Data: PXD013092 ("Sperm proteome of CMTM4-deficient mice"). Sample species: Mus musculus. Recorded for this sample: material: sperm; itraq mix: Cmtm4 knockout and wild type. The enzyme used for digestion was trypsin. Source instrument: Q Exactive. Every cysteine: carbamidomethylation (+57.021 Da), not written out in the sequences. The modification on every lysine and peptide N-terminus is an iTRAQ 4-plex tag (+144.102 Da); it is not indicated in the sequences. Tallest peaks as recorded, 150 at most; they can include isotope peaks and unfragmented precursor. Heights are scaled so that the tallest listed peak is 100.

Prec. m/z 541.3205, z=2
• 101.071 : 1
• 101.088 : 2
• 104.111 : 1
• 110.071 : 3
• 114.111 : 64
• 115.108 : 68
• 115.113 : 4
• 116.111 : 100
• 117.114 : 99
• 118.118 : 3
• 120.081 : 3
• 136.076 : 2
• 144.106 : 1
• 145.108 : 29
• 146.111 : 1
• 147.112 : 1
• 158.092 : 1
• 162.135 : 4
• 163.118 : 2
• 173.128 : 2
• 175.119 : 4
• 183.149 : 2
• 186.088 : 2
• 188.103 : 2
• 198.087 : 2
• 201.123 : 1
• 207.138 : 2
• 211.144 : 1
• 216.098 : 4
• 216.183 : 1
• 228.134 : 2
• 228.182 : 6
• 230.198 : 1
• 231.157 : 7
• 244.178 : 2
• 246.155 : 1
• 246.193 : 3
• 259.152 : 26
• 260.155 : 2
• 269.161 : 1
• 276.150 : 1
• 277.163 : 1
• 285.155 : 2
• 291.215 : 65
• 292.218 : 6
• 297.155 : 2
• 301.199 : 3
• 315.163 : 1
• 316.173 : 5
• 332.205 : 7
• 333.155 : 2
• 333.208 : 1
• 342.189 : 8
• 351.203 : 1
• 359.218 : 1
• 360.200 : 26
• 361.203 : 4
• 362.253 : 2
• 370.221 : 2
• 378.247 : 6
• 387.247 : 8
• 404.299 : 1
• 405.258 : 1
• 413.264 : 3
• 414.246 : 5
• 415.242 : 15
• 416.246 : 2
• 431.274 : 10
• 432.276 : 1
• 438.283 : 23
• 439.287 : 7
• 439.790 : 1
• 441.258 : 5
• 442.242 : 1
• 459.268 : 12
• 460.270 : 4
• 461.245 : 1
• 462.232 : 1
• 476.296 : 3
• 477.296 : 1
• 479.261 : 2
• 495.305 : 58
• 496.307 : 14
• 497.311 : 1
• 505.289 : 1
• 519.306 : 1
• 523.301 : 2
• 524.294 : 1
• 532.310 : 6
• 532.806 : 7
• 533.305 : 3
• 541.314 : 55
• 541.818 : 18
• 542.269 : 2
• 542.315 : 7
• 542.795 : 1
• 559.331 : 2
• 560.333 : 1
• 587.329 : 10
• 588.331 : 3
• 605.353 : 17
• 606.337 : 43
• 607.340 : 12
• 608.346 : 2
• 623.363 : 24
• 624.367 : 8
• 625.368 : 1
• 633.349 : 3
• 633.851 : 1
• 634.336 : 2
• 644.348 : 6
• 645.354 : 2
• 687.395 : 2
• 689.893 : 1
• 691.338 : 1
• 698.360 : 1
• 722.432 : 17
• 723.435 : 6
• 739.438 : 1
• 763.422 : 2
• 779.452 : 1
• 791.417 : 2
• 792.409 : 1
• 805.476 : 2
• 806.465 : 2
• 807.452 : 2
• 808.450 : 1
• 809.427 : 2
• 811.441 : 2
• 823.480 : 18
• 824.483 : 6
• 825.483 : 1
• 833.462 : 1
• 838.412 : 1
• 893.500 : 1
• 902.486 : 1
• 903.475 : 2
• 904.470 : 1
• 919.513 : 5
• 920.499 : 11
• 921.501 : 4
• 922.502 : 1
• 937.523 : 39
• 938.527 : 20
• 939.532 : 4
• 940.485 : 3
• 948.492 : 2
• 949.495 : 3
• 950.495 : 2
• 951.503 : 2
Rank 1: NTVQGFK
Assignment confidence: 90%
Mods: only the fixed ones | Chemical formula: C43[13C]6H80N12[15N]2O13 | Calculated monoisotopic mass: 1080.6171 Da | Precursor error: +8.6 ppm | Intensity explained: 79% | Bond coverage: 6 of 6 | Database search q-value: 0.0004 | From protein: Heat shock 70 kDa protein 4 (Hspa4, Q61316) | Precursor neutral mass: 1080.626 Da
Ion assignments:
- Q immonium, 101.071
- reporter, 114.111
- reporter, 115.108
- reporter, 115.113
- reporter, 116.111
- reporter, 117.114
- reporter isotope, 118.118
- F immonium, 120.081
- whole tag, 145.108
- whole tag isotope, 146.111
- int QG-CO, 158.092
- int TV-CO, 173.128
- int QG, 186.088
- int TV, 201.123
- int VQ, 228.134
- a(1)+, 231.157
- b(1)+, 259.152
- b(1)+ isotope, 260.155
- int VQG, 285.155
- y(1)+, 291.215
- y(1)+ isotope, 292.218
- a(2)+, 332.205
- int QGF, 333.155
- a(2)+ isotope, 333.208
- b(2)-H2O+, 342.189
- b(2)+, 360.200
- b(2)+ isotope, 361.203
- a(3)+, 431.274
- a(3)+ isotope, 432.276
- y(2)+, 438.283
- y(2)+ isotope, 439.287
- b(3)-H2O+, 441.258
- b(3)-NH3+, 442.242
- b(3)+, 459.268
- b(3)+ isotope, 460.270
- y(3)-H2O+, 477.296
- y(3)+, 495.305
- y(3)+ isotope, 496.307
- y(3)+ 2nd isotope, 497.311
- precursor-H2O++, 532.310
- precursor-NH3++, 532.806
- precursor-NH3++ isotope, 533.305
- precursor++, 541.314
- precursor++ isotope, 541.818
- precursor++ 2nd isotope, 542.315
- a(4)+, 559.331
- a(4)+ isotope, 560.333
- b(4)+, 587.329
- b(4)+ isotope, 588.331
- y(4)-H2O+, 605.353
- y(4)-NH3+, 606.337
- y(4)-NH3+ isotope, 607.340
- y(4)-NH3+ 2nd isotope, 608.346
- y(4)+, 623.363
- y(4)+ isotope, 624.367
- y(4)+ 2nd isotope, 625.368
- b(5)+, 644.348
- b(5)+ isotope, 645.354
- y(5)+, 722.432
- y(5)+ isotope, 723.435
- a(6)+, 763.422
- b(6)+, 791.417
- y(6)-H2O+, 805.476
- y(6)+, 823.480
- y(6)+ isotope, 824.483
- y(6)+ 2nd isotope, 825.483